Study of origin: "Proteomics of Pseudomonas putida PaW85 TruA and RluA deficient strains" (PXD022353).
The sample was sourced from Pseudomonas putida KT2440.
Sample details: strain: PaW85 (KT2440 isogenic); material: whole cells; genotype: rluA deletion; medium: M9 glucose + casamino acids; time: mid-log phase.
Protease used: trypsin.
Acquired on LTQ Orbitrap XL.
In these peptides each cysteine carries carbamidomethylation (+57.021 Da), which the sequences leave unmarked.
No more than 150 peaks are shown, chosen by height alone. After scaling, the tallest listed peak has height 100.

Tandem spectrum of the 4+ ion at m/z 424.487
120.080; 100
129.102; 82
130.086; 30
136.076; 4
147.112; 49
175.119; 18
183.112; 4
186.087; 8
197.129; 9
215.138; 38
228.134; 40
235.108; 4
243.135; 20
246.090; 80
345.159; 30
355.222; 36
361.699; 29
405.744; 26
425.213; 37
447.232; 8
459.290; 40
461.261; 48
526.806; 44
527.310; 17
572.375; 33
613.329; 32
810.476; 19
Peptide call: MNVGQILETHLGLAAK
Confidence: 99%
Mods: none
Formula: C74H127N21O22S
Calculated mass: 1693.9185 Da
Backbone bonds with an ion: 8 of 15
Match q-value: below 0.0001
From protein: DNA-directed RNA polymerase subunit beta (rpoB, Q88QP2)
Residues: 1124-1139
Precursor neutral mass: 1693.919 Da
Stretches of unproven order: M1-N2, G4-I6, L7-E8, G12-A15
Peak identities:
ion	m/z
y1-H2O	129.102
y1-NH3	130.086
y1	147.112
GQ internal	186.087
LE-CO internal	215.138
LE internal	243.135
b2	246.090
b3	345.159
y7^2	355.222
y8^2	405.744
y5	459.290
y9-H2O^2	461.261
y10^2	526.806
y10^2 M+1	527.310
y6	572.375
y8	810.476